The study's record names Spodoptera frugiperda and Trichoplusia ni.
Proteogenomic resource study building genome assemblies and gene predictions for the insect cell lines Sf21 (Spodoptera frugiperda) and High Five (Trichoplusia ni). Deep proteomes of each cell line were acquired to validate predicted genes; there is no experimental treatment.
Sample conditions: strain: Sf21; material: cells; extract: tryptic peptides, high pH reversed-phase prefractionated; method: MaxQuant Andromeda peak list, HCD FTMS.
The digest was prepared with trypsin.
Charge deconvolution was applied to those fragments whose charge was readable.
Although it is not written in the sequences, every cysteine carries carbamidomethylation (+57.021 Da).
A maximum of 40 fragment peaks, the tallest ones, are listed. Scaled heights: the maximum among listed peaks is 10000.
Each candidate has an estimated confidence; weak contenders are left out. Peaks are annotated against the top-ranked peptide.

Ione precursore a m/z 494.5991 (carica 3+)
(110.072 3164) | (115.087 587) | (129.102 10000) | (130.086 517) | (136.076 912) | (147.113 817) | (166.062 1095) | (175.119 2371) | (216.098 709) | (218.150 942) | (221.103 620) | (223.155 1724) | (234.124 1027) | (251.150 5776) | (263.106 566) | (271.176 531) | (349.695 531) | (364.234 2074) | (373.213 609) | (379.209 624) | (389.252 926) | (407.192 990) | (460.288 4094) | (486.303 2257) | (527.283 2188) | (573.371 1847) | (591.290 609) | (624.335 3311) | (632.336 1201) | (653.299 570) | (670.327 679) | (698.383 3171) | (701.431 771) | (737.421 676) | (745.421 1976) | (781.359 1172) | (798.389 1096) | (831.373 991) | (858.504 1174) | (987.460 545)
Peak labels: 110.072 = imm H, 175.119 = y1, 216.098 = b2, 271.176 = y2-NH3, 389.252 = y3, 460.288 = y4, 573.371 = y5, 653.299 = b6, 701.431 = y6, 781.359 = b7
Rank 1: SQQHTAQQIATLR (confident, 99%)
Modified residues: none; Chemical formula: C61H104N22O21; Calculated monoisotopic mass: 1480.7746 Da; Explained intensity: 25%